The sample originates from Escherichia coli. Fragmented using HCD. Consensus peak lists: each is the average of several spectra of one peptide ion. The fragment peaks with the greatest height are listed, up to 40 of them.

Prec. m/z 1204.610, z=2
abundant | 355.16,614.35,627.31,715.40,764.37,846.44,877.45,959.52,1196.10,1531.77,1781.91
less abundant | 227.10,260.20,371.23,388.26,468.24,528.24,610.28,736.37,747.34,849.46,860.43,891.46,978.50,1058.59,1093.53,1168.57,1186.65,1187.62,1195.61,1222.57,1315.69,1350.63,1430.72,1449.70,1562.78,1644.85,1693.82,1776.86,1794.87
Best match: DALNNVHITDEQVLMTPEQLK (prob. 99%)
PTMs: none | Calculated mass: 2407.2053 Da | Cleavages seen: 14 of 20 | From protein: Phospho-2-dehydro-3-deoxyheptonate aldolase, Tyr-sensitive (aroF, P00888) | Organism: Escherichia coli | Stretches of unproven order: D1-N5, P17-E18, L20-K21
Peak identities:
PE internal 227.10
y2 260.20
PEQ internal 355.16
y3-17 371.23
y3 388.26
PEQL internal 468.24
b5 528.24
b6-17 610.28
y5 614.35
b6 627.31
y6 715.40
a7 736.37
b7-17 747.34
b7 764.37
y7 846.44
a8 849.46
b8-17 860.43
b8 877.45
y15^2 891.46
y8 959.52
b9 978.50
y9 1058.59
b10 1093.53
y10 1186.65
prec-18^2 1195.61
prec-17^2 1196.10
b11 1222.57
y11 1315.69
b12 1350.63
y12 1430.72
b13 1449.70
y13 1531.77
b14 1562.78
y14 1644.85
b15 1693.82
b16-18 1776.86
y15 1781.91
b16 1794.87